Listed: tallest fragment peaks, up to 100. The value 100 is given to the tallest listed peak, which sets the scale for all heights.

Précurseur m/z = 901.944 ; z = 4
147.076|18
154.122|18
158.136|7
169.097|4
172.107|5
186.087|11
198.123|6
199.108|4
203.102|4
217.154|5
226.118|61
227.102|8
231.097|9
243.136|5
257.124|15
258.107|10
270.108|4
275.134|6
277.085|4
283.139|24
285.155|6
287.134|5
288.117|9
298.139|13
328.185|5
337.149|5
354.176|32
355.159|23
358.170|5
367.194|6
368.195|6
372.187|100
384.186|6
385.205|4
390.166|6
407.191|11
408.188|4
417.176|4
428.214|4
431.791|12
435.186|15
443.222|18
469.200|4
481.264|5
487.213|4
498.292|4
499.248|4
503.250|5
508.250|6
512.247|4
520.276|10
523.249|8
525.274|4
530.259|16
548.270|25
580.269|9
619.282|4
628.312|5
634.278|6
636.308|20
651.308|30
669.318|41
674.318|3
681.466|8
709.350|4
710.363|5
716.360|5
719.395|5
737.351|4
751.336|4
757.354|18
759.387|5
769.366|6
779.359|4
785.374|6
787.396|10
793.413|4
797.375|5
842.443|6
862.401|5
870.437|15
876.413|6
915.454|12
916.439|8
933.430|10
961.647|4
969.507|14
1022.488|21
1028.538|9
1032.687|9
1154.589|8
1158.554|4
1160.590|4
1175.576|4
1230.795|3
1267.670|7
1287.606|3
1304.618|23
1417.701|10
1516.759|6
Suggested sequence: TEGFLPAAQIM[Oxidation]EIVGQIEAGQTPGQPQQPEAPQQ
P(correct): 99%
Modified residues: oxidation on M11
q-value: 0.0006
Protein match: Uncharacterized protein (CHLRE_02g142800v5, A8J0Q8)
Protein positions: 150-183
Observed mass: 3603.747 Da
Residues the ladder does not order: T1-E2, P6-A7, G15-Q25, P26-Q27, P29-E30
Annotated peaks: {"y1": 147.08, "int(PA)": 169.10, "int(GQ)": 186.09, "int(QP-CO)": 198.12, "int(TP)": 199.11, "a2": 203.10, "int(QP)": 226.12, "int(PE)": 227.10, "b2": 231.10, "y2-H2O": 257.12, "y2-NH3": 258.11, "b3-H2O": 270.11, "y2": 275.13, "int(M[Oxidation]E)": 277.09, "int(PGQ)": 283.14, "int(VGQ)": 285.16, "int(GQT)": 287.13, "b3": 288.12, "int(PEA)": 298.14, "y3-H2O": 354.18, "y3-NH3": 355.16, "int(AGQT)": 358.17, "int(PAAQ)": 368.20, "y3": 372.19, "int(GQTP)": 384.19, "int(IM[Oxidation]E)": 390.17, "a4": 407.19, "b4-H2O": 417.18, "int(GQIE)": 428.21, "b4": 435.19, "y4": 443.22, "int(IM[Oxidation]EI)": 503.25, "int(PGQPQ)": 508.25, "a5": 520.28, "int(PEAPQ)": 523.25, "b5-H2O": 530.26, "b5": 548.27, "int(PQQPE)": 580.27, "int(PAAQIM[Oxidation])": 628.31, "int(PGQPQQ)": 636.31, "y6-H2O": 651.31, "y6": 669.32, "b7": 716.36, "y7-H2O": 779.36, "b8": 787.40, "y7": 797.38, "b9": 915.45, "y9": 1022.49, "b10": 1028.54, "b11-NH3": 1158.55, "b11": 1175.58, "b12": 1304.62, "b13": 1417.70, "b14": 1516.76}

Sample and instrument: Sample from Chlamydomonas reinhardtii. Recorded for this sample: material: cells; extract: N-terminal peptides enriched by strong cation exchange; mix: wild type (light label) and metacaspase mutant (heavy label). Peptides were generated by digestion with trypsin. MS instrument: Q Exactive HF | fragmentation: HCD.